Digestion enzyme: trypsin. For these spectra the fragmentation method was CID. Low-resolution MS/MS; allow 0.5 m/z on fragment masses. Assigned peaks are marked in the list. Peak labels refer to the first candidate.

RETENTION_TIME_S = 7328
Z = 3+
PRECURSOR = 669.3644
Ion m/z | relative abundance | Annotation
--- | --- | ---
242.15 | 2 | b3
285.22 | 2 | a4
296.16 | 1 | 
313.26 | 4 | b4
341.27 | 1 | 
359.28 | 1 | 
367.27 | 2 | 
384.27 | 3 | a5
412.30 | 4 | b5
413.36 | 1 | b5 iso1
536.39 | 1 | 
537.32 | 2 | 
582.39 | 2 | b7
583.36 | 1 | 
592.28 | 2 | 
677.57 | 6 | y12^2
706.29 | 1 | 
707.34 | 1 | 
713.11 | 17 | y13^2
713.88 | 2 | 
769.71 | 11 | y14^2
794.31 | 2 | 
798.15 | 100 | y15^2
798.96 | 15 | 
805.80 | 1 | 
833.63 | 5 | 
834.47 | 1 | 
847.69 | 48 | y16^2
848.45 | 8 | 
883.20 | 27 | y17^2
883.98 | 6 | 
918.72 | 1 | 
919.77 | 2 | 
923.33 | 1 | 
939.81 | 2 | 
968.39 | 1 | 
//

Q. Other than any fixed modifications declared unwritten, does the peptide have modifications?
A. No modification to report.

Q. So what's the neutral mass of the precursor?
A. 2005.071 Da, which is the difference m/z − 1.00728 multiplied by 3.

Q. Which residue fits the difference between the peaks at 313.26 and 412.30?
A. Gap of 99.04 observed, consistent with residue mass 99.07 for valine (V).

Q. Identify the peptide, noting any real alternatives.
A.
* AGLAVGLAGLFIESHPNPDK 99%

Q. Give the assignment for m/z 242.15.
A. The ion at m/z 242.15 is b3, corresponding to the first 3 residues (AGL), charge 1+.

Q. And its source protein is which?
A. 2-dehydro-3-deoxyphosphooctonate aldolase (kdsA, P61653, Bdellovibrio bacteriovorus), residues 231 to 250.

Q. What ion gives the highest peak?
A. At m/z 798.15 the ion is y15^2, which denotes the last 15 residues (GLAGLFIESHPNPDK), charge 2+.